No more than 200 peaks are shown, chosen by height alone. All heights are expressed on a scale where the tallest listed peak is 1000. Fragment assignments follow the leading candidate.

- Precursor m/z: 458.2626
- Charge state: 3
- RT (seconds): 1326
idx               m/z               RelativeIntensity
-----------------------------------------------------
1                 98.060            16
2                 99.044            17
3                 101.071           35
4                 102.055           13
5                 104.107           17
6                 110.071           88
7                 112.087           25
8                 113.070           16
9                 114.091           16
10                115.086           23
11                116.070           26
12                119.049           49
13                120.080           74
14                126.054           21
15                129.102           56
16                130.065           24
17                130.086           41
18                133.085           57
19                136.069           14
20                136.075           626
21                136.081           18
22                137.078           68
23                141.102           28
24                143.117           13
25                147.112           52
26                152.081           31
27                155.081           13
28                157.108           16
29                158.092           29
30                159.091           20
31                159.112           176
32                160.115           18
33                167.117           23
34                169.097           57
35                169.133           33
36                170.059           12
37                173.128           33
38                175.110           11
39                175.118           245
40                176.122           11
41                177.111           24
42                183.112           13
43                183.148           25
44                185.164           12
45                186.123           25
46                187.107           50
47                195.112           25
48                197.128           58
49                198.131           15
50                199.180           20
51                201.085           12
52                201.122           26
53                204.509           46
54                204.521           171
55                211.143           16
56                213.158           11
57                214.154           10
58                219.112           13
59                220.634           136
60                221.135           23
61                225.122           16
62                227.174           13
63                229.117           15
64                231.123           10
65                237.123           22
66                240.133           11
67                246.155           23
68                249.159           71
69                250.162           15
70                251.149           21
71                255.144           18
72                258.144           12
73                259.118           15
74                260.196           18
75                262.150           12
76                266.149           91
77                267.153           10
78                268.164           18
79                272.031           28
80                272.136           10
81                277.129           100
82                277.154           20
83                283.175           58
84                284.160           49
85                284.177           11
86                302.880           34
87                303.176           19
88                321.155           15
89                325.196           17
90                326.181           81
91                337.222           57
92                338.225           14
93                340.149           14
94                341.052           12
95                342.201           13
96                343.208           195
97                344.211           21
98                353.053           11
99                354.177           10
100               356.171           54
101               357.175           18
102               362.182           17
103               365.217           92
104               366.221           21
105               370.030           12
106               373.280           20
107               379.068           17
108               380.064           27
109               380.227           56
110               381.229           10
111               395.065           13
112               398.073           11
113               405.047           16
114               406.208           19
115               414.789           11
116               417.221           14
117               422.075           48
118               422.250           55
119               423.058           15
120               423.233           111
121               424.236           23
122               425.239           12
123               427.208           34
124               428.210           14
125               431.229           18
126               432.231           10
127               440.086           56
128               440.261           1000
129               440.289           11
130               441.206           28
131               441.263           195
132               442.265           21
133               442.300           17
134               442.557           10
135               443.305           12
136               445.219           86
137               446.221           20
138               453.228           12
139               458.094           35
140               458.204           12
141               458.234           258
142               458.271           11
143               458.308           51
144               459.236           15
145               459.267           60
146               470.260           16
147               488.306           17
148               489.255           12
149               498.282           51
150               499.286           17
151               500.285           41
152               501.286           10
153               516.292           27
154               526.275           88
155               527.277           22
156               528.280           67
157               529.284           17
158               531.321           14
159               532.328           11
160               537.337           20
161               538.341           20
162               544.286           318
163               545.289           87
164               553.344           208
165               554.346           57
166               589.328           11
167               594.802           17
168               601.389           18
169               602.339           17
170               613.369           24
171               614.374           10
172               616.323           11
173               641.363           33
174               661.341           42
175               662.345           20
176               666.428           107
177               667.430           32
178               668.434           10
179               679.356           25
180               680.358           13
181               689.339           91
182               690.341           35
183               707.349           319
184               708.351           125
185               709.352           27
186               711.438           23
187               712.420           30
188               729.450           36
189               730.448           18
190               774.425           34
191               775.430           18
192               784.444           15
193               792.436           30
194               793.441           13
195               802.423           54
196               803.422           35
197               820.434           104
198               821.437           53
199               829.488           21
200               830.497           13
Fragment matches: {"175.118": "y1 +R", "246.155": "y2 +A", "343.208": "y3 +P", "440.261": "y4 +P", "220.634": "y4++", "553.344": "y5 +L", "666.428": "y6 +L", "829.488": "y7 +Y", "366.221": "y10+++ +PAV", "277.129": "b2 +[+42.0106]-HP", "445.219": "b4 +PA", "544.286": "b5 +V", "707.349": "b6 +Y", "354.177": "b6++", "820.434": "b7 +L", "157.108": "y1-H2O", "158.092": "y1-NH3", "325.196": "y3-H2O", "326.181": "y3-NH3", "422.250": "y4-H2O", "423.233": "y4-NH3", "259.118": "b2-H2O", "130.065": "b2-H2O++", "356.171": "b3-H2O", "427.208": "b4-H2O", "526.275": "b5-H2O", "689.339": "b6-H2O", "802.423": "b7-H2O", "152.081": "a1", "417.221": "a4", "516.292": "a5", "679.356": "a6", "792.436": "a7", "141.102": "internal PA-CO", "167.117": "internal PP-CO", "169.097": "internal PA", "183.148": "internal LP-CO", "195.112": "internal PP", "199.180": "internal LL-CO", "211.143": "internal LP", "227.174": "internal LL", "249.159": "internal YL-CO", "266.149": "internal PPA", "268.164": "internal PAV", "277.154": "internal YL", "365.217": "internal PPAV", "431.229": "internal PAVY", "528.280": "internal PPAVY", "641.363": "internal PPAVYL", "110.071": "H immonium", "112.087": "R-NH3 immonium", "136.075": "Y immonium", "137.078": "Y immonium iso1", "176.122": "y1 iso1", "221.135": "y4++ iso1", "250.162": "internal YL-CO iso1", "267.153": "internal PPA iso1", "344.211": "y3 iso1", "357.175": "b3-H2O iso1", "424.236": "y4-NH3 iso1", "425.239": "y4-NH3 iso2", "428.210": "b4-H2O iso1", "432.231": "internal PAVY iso1", "441.263": "y4 iso1", "442.265": "y4 iso2", "446.221": "b4 iso1", "527.277": "b5-H2O iso1", "529.284": "internal PPAVY iso1", "545.289": "b5 iso1", "554.346": "y5 iso1", "667.430": "y6 iso1", "668.434": "y6 iso2", "680.358": "a6 iso1", "690.341": "b6-H2O iso1", "708.351": "b6 iso1", "709.352": "b6 iso2", "793.441": "a7 iso1", "803.422": "b7-H2O iso1", "821.437": "b7 iso1", "830.497": "y7 iso1"}
Leading candidate: [+42.0106]-HPPAVYLLPPAR - 0.85 / none of these - 0.15
PTMs: acetylation on the N-terminus; Matched intensity: 64%; Bonds covered: 9 of 11; Organism: Mus musculus

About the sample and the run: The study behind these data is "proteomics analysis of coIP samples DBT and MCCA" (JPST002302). Organism of origin: Mus musculus. Sample conditions: genotype: wild type; treatment: anti-MCCA antibody pull-down. The digestion used trypsin. Fragmentation by HCD; spectra measured on Q Exactive.